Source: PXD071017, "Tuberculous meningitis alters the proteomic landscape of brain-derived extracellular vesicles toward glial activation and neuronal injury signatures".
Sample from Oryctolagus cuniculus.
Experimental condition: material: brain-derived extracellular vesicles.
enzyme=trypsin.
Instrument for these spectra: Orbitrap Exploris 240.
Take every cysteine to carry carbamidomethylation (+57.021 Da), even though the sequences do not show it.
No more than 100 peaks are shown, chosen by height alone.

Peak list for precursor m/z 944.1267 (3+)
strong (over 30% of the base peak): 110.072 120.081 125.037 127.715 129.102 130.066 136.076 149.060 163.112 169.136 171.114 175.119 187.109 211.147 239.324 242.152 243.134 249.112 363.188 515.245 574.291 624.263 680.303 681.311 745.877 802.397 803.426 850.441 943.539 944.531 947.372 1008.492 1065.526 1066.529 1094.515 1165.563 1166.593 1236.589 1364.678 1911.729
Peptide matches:
- DLEEHIISAGLADMVAAAETITTDSEK, 90%
Modifications: none
Formula: C119H196N30O47S
Explained intensity: 43%
Bond coverage: 10 of 26
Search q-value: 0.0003
Taxon: Oryctolagus cuniculus
Observed mass: 2829.358 Da
Residues whose order the peaks leave open: D1-H5, S8-A9, L11-D13, M14-V15, A18-I21, T22-D24, S25-K27
Identified fragments:
110.072 → immonium H
129.102 → y1-H2O
130.066 → y2-NH3²⁺
242.152 → AGL internal
363.188 → y3
624.263 → b5
680.303 → y6
850.441 → b7
1008.492 → b9
1065.526 → b10
1066.529 → b10+i
1094.515 → y10
1165.563 → y11
1236.589 → y12
1364.678 → b13